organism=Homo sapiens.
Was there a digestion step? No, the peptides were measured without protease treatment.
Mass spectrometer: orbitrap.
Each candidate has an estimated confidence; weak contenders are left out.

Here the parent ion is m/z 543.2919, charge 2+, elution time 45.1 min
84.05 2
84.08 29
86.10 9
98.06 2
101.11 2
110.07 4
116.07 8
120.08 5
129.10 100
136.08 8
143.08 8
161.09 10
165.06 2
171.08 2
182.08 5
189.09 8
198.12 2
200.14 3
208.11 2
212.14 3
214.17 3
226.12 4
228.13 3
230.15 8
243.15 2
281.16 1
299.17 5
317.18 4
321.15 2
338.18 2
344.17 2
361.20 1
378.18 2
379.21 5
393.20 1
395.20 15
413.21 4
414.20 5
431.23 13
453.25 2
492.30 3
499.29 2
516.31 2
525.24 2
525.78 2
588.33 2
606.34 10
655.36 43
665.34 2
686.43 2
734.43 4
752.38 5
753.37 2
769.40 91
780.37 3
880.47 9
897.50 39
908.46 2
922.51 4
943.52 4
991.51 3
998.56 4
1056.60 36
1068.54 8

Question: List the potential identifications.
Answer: STKNIFGRY
Confidence: very high, 99%

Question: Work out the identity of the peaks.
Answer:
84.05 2 ?
84.08 29 K-NH3 immonium
86.10 9 L/I immonium
98.06 2 ?
101.11 2 K immonium
110.07 4 ?
116.07 8 ?
120.08 5 F immonium
129.10 100 ?
136.08 8 Y immonium
143.08 8 ?
161.09 10 a_2
165.06 2 ?
171.08 2 b_2-H2O
182.08 5 y_1
189.09 8 b_2
198.12 2 ?
200.14 3 internal NI-CO
208.11 2 ?
212.14 3 internal TK-H2O
214.17 3 ?
226.12 4 ?
228.13 3 internal NI
230.15 8 internal TK
243.15 2 internal KN
281.16 1 ?
299.17 5 b_3-H2O
317.18 4 b_3
321.15 2 y_2-NH3
338.18 2 y_2
344.17 2 ?
361.20 1 internal FGR
378.18 2 y_3-NH3
379.21 5 ?
393.20 1 ?
395.20 15 y_3
413.21 4 b_4-H2O
414.20 5 b_4-NH3
431.23 13 b_4
453.25 2 ?
492.30 3 ?
499.29 2 ?
516.31 2 ?
525.24 2 y_4-NH3
525.78 2 ?
588.33 2 ?
606.34 10 ?
655.36 43 y_5
665.34 2 ?
686.43 2 ?
734.43 4 ?
752.38 5 y_6-NH3
753.37 2 ?
769.40 91 y_6
780.37 3 ?
880.47 9 y_7-NH3
897.50 39 y_7
908.46 2 ?
922.51 4 ?
943.52 4 ?
991.51 3 ?
998.56 4 ?
1056.60 36 ?
1068.54 8 ?

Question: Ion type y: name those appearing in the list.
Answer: y1, y2, y3, y5, y6 and y7.

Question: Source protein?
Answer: CDK5 regulatory subunit-associated protein 3 (CDK5RAP3, Q96JB5), residues 81 to 89.

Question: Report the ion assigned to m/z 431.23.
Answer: m/z 431.23 is b_4: the first 4 residues (STKN), charge 1+.

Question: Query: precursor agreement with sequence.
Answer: We calculate m/z 543.2905, so the error is +2.5 ppm.